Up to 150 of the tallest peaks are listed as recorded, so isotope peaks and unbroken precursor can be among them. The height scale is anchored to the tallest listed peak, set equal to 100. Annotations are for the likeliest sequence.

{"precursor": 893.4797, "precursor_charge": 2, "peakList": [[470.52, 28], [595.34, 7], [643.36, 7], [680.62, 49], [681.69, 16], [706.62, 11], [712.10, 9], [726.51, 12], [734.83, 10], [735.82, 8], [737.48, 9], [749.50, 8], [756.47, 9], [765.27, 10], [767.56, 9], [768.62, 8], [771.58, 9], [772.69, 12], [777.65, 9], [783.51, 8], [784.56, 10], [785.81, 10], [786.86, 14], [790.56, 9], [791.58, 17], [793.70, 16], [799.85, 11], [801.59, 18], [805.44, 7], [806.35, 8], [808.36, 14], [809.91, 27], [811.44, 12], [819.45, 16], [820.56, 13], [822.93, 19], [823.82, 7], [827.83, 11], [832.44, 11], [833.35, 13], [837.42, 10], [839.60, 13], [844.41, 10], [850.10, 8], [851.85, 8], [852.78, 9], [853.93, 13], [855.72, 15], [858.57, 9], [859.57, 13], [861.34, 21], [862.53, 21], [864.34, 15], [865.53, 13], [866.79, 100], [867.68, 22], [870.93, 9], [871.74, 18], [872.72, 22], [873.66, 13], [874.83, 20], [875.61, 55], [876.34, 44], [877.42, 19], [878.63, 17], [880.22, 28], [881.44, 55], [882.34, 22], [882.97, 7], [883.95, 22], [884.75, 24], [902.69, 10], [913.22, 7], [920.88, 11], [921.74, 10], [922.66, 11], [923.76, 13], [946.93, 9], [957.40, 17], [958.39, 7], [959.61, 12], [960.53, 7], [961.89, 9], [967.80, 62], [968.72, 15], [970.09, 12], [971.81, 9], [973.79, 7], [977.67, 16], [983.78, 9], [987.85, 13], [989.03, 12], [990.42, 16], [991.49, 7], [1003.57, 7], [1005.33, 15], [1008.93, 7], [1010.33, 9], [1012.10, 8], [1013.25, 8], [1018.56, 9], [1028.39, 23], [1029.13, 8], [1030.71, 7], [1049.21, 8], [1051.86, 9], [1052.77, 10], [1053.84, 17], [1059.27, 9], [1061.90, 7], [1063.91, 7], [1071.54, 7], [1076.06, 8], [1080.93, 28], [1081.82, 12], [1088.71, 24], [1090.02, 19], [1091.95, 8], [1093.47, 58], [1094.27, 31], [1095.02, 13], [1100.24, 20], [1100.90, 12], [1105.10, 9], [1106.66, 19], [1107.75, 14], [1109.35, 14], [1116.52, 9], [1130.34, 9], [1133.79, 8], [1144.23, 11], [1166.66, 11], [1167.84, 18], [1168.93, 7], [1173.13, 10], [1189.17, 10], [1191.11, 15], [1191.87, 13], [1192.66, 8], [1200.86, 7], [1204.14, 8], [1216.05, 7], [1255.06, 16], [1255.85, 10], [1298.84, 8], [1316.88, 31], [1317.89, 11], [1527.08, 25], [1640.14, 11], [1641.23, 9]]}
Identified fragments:
866.79 y8+
967.80 y9+
680.62 y6+
1316.88 b13+
470.52 y4+
1080.93 y10+
1527.08 b15+
884.75 parent-H2O++
1088.71 b11-H2O+
867.68 y8+ isotope
1106.66 b11+
1167.84 y11+
801.59 b8-H2O+
1255.06 y12+
977.67 b10+
681.69 y6+ isotope
968.72 y9+ isotope
1107.75 b11+ isotope
1081.82 y10+ isotope
959.61 b10-H2O+
706.62 b7+
799.85 y15++
1317.89 b13+ isotope
1640.14 b16+
902.69 b9-H2O+
1641.23 b16+ isotope
1298.84 b13-H2O+
850.10 y16++
1168.93 y11+ isotope
1063.91 y10-NH3+
960.53 b10-H2O+ isotope
Likeliest peptide: STVDESSLTGEPLPILK
Certainty: 99%
Close rivals: -
Mods: none
Chemical formula: C78H132N18O29
Monoisotopic mass: 1784.9408 Da
Bond coverage: 12 of 16
Observed mass: 1784.945 Da
Stretches of unproven order: V3-E5, P12-L13, P14-I15

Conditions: The sample material stems from Selaginella moellendorffii. Recorded for this sample: run type: fraction series; material: green tissue; extract: native protein extract, size exclusion chromatography; fraction: SEC fraction 05. The protease here was trypsin. The peptides were measured on Orbitrap Fusion Lumos. The fragment scans are low resolution (about ±0.5 m/z).